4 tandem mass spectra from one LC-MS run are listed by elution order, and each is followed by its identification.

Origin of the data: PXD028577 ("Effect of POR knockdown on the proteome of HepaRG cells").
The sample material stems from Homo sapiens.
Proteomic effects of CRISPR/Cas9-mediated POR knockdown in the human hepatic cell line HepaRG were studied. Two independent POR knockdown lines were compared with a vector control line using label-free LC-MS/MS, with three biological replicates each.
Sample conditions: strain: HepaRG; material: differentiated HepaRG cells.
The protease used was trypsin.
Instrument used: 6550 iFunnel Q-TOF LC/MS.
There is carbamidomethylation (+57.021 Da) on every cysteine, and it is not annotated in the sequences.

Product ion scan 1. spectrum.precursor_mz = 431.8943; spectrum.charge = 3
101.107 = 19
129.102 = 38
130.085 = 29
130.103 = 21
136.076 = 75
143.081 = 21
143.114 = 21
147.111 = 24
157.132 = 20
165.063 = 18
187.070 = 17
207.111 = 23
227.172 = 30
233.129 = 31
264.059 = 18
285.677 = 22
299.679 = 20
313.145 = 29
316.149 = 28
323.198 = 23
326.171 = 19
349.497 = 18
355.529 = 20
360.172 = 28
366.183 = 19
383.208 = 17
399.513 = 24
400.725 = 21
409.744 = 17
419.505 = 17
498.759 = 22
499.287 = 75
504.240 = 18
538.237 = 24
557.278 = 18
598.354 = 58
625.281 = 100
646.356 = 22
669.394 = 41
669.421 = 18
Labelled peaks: y1+ at 147.11 | y5+ at 625.28 | y5++ at 313.15 | b5+ at 499.29 | b6+ at 598.35 | b6++ at 299.68 | b7+ at 669.39 | y1-H2O+ at 129.10 | y1-NH3+ at 130.09 | a1+ at 101.11 | imm Y at 136.08
Rank 1: KVVGDVAYDEAK - 0.90
Calculated monoisotopic mass: 1292.6612 Da | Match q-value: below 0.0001 | Organism: Homo sapiens

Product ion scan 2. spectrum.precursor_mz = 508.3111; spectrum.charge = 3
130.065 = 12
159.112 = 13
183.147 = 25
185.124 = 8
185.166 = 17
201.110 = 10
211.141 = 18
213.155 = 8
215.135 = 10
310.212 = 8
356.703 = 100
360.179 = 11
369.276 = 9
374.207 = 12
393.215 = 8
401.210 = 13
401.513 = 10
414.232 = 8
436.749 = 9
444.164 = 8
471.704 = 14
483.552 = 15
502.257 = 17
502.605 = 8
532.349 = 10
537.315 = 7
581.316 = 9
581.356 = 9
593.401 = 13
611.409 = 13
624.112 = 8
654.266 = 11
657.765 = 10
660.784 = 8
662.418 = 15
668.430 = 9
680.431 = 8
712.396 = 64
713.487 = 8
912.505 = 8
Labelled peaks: y3+ at 401.21 | y3++ at 201.11 | y4+ at 502.26 | y6+ at 712.40 | y6++ at 356.70 | y8+ at 912.51 | b2+ at 213.16 | b6+ at 611.41 | b6-H2O+ at 593.40 | b7-H2O+ at 680.43 | a2+ at 185.17 | int. IP-CO at 183.15 | int. IP at 211.14
Rank 1: VLLATLSIPITPER - 0.90
Calculated monoisotopic mass: 1521.9130 Da | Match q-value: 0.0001 | Organism: Homo sapiens

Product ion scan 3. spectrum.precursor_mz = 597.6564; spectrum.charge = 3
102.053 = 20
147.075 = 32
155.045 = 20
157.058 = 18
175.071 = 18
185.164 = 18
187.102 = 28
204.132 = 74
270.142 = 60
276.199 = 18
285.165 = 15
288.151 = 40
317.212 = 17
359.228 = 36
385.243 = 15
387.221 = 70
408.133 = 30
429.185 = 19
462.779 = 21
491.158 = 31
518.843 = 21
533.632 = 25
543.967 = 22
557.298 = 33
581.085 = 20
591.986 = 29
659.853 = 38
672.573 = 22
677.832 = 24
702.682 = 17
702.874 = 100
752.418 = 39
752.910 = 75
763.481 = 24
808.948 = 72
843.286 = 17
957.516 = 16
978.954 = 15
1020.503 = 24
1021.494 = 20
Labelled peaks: y2+ at 204.13 | y9+ at 1020.50 | y13++ at 702.87 | y14++ at 752.42 | y15++ at 808.95 | b2+ at 175.07 | b3+ at 288.15 | b4+ at 387.22 | b10+ at 957.52 | b2-H2O+ at 157.06 | b3-H2O+ at 270.14 | a2+ at 147.08 | a4+ at 359.23 | prec-NH3+++ at 591.99 | int. SALL at 385.24
Rank 1: SSLVSALLGEMEKLEGK - 0.90
Calculated monoisotopic mass: 1789.9496 Da | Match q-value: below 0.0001 | Organism: Homo sapiens

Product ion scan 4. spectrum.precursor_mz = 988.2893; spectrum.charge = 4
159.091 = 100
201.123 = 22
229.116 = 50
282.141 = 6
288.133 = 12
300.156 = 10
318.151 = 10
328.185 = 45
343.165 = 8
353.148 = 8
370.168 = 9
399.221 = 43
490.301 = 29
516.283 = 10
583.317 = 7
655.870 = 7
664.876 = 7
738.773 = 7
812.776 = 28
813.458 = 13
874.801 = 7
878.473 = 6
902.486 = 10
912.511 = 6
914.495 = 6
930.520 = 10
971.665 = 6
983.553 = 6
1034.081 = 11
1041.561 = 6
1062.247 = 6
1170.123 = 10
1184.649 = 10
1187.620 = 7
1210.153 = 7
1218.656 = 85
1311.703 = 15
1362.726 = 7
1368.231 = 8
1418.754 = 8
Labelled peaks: y4+ at 490.30 | y9+ at 1041.56 | y16++ at 878.47 | y19++ at 1034.08 | y22++ at 1170.12 | y23++ at 1218.66 | y23+++ at 812.78 | y24++ at 1311.70 | y24+++ at 874.80 | y26++ at 1418.75 | y33+++ at 1184.65 | b2+ at 229.12 | b3+ at 328.19 | b4+ at 399.22 | b9+ at 914.50 | y23-NH3++ at 1210.15 | a2+ at 201.12 | int. TW at 288.13 | int. EVA at 300.16 | int. PGTN at 370.17 | int. PGYVV at 516.28 | imm W at 159.09
Rank 1: VEVAPGYVVTVLTWPGTNPTLSSILLNSHTDVVPVFK - 0.90
Calculated monoisotopic mass: 3949.1241 Da | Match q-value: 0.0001 | Organism: Homo sapiens